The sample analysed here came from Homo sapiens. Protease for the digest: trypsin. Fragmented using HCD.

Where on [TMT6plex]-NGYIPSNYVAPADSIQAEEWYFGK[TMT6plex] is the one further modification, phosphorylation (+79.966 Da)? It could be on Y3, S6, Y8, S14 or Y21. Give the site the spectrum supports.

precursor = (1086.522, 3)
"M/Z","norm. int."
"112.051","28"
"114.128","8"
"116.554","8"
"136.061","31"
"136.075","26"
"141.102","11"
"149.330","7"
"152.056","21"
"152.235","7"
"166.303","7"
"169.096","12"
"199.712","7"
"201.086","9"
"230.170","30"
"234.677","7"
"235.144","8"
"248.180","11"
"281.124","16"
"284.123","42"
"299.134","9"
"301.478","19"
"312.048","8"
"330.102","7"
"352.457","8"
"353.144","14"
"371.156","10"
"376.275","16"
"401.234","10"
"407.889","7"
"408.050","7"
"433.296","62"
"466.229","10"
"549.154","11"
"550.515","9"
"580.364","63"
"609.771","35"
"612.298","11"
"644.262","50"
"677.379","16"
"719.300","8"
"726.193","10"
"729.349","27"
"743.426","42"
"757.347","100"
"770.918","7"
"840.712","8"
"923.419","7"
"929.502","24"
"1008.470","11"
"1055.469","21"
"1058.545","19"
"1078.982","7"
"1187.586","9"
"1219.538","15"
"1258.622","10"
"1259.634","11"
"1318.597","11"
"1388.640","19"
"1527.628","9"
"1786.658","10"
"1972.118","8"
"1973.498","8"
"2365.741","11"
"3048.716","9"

Site = Y3; peptide = [TMT6plex]-NGY[Phospho]IPSNYVAPADSIQAEEWYFGK[TMT6plex]. Modification at Y3 explains b3 at 644.262 and b4 at 757.347; modification at S6 does not. Compatible with b3 at 644.262, b4 at 757.347 and b7 at 1055.469: Y3. Not compatible: Y8. When tested against b3 at 644.262, b4 at 757.347 and b7 at 1055.469, the placement at Y3 holds and the placement at S14 does not.

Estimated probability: 99%
Peaks accounted for: 376.28 y1 +K[TMT6plex], 433.30 y2 +G, 580.36 y3 +F, 743.43 y4 +Y, 929.50 y5 +W, 1058.55 y6 +E, 1187.59 y7 +E, 1258.62 y8 +A, 401.23 b2 +[TMT6plex]-NG, 644.26 b3 +Y[Phospho], 757.35 b4 +I, 1055.47 b7 +PSN, 1388.64 b10 +YVA, 923.42 b6-18, 729.35 a4, 141.10 int. AP-28, 169.10 int. AP, 201.09 int. AE, 281.12 int. PSN-18, 284.12 int. PAD, 299.13 int. PSN, 371.16 int. PADS, 612.30 int. PADSIQ, 136.08 imm. Y, 230.17 cleaved tag, 1259.63 y8+i